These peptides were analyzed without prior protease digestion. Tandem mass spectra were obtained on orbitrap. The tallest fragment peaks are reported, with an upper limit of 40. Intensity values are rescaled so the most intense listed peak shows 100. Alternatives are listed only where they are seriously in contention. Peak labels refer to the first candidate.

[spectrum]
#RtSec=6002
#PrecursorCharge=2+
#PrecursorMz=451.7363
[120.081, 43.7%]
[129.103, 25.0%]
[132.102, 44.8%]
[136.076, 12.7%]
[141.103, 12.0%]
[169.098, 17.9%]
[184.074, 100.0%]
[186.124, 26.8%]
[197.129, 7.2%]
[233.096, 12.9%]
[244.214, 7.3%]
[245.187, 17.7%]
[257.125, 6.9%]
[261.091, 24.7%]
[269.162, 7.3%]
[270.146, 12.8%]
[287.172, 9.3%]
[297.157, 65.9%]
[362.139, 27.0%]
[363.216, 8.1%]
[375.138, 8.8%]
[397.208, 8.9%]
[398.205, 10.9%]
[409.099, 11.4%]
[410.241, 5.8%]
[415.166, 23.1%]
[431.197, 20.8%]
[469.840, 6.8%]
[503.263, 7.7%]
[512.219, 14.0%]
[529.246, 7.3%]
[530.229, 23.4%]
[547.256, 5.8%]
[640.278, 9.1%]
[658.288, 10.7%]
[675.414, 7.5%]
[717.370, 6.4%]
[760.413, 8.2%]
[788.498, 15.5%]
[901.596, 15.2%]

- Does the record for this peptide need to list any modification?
  Negative.

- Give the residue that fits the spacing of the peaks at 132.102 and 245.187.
  The observed gap, 113.085, agrees with the residue mass of leucine or isoleucine (L/I), 113.084.

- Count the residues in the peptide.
  8 residues long.

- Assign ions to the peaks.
  132.102 -> y1, 233.096 -> a2, 245.187 -> y2, 261.091 -> b2, 270.146 -> internal TPA, 297.157 -> internal PAQ, 362.139 -> b3, 398.205 -> internal TPAQ, 410.241 -> internal PAQL, 512.219 -> b5-H2O, 530.229 -> b5, 640.278 -> b6-H2O, 658.288 -> b6

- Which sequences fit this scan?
  METPAQLL
How sure: 99%

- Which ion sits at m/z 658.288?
  At m/z 658.288 the ion is b6, which denotes the first 6 residues (METPAQ), charge 1+.

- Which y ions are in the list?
  y1 and y2.

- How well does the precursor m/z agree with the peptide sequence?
  The calculated value is m/z 451.7362, and the resulting error is +0.2 ppm.